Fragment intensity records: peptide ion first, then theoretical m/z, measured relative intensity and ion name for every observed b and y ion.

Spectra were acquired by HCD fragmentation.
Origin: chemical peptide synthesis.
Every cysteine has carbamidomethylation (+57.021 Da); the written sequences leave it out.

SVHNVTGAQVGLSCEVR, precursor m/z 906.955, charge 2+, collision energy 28
- [1489.743, 48] (y(14))
- [1375.700, 38] (y(13))
- [1276.631, 100] (y(12))
- [1175.584, 45] (y(11))
- [1118.562, 10] (y(10))
- [1047.525, 22] (y(9))
- [919.467, 25] (y(8))
- [894.443, 8] (b(9))
- [820.398, 45] (y(7))
- [813.904, 85] (y(15)^2+)
- [766.384, 10] (b(8))
- [650.293, 10] (y(5))
- [638.326, 18] (b(6))
- [537.278, 45] (b(5))
- [438.210, 50] (b(4))
- [324.167, 52] (b(3))
- [175.119, 10] (y(1))

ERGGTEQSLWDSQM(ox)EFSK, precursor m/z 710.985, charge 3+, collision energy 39
- [1259.565, 4] (b(11))
- [1173.488, 8] (y(9))
- [987.409, 26] (y(8))
- [958.459, 39] (b(9))
- [923.402, 48] (y(16)^2+)
- [872.382, 21] (y(7))
- [845.375, 76] (b(8))
- [785.350, 7] (y(6))
- [758.343, 41] (b(7))
- [657.291, 20] (y(5))
- [630.284, 100] (b(6))
- [572.773, 10] (b(10)^2+)
- [510.256, 27] (y(4))
- [501.242, 31] (b(5))
- [423.191, 5] (b(8)^2+)
- [400.194, 8] (b(4))
- [381.213, 43] (y(3))
- [343.172, 3] (b(3))
- [315.646, 6] (b(6)^2+)
- [286.151, 13] (b(2))
- [234.145, 46] (y(2))
- [147.113, 30] (y(1))

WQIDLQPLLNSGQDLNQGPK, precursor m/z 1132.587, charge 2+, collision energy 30
- [1721.918, 2] (y(16))
- [1608.834, 3] (y(15))
- [1480.775, 100] (y(14))
- [1383.723, 3] (y(13))
- [1270.639, 18] (y(12))
- [1157.555, 32] (y(11))
- [1043.512, 21] (y(10))
- [956.480, 15] (y(9))
- [899.458, 3] (y(8))
- [784.399, 14] (b(6))
- [771.400, 11] (y(7))
- [740.891, 9] (y(14)^2+)
- [543.256, 31] (b(4))
- [429.246, 10] (y(4))
- [428.229, 15] (b(3))
- [315.145, 81] (b(2))
- [301.187, 11] (y(3))
- [244.166, 3] (y(2))

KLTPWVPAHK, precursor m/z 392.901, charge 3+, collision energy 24
- [725.434, 8] (b(6))
- [626.366, 54] (b(5))
- [551.330, 7] (y(5))
- [468.259, 2] (y(8)^2+)
- [452.262, 100] (y(4))
- [440.287, 5] (b(4))
- [417.735, 3] (y(7)^2+)
- [355.209, 5] (y(3))
- [343.234, 4] (b(3))
- [313.687, 11] (b(5)^2+)
- [284.172, 10] (y(2))
- [276.169, 2] (y(5)^2+)
- [226.634, 26] (y(4)^2+)
- [147.113, 2] (y(1))

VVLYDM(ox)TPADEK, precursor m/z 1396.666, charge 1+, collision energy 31
- [922.382, 4] (y(8))
- [838.401, 3] (b(7))
- [807.355, 7] (y(7))
- [737.354, 2] (b(6))
- [660.320, 14] (y(6))
- [590.318, 5] (b(5))
- [559.272, 100] (y(5))
- [475.292, 3] (b(4))
- [462.219, 4] (y(4))
- [391.182, 7] (y(3))
- [312.228, 14] (b(3))
- [276.155, 10] (y(2))
- [199.144, 13] (b(2))

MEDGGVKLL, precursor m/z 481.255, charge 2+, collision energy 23
- [830.462, 39] (y(8))
- [717.324, 9] (b(7))
- [701.419, 100] (y(7))
- [589.229, 9] (b(6))
- [586.392, 21] (y(6))
- [529.371, 5] (y(5))
- [490.160, 2] (b(5))
- [472.349, 2] (y(4))
- [433.139, 2] (b(4))
- [415.707, 10] (b(8)^2+)
- [376.117, 13] (b(3))
- [373.281, 13] (y(3))
- [359.165, 1] (b(7)^2+)
- [261.090, 67] (b(2))
- [245.186, 11] (y(2))
- [132.102, 13] (y(1))

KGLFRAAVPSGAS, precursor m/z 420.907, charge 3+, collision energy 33
- [1084.626, 9] (b(11))
- [843.520, 43] (b(8))
- [744.452, 10] (b(7))
- [673.414, 1] (b(6))
- [602.377, 2] (b(5))
- [578.335, 2] (b(12)^2+)
- [542.817, 18] (b(11)^2+)
- [514.306, 8] (b(10)^2+)
- [470.790, 11] (b(9)^2+)
- [422.264, 58] (b(8)^2+)
- [418.193, 1] (y(5))
- [372.729, 15] (b(7)^2+)
- [337.211, 1] (b(6)^2+)
- [299.208, 2] (b(3))
- [186.124, 6] (b(2))
- [177.087, 13] (y(2))
- [106.050, 100] (y(1))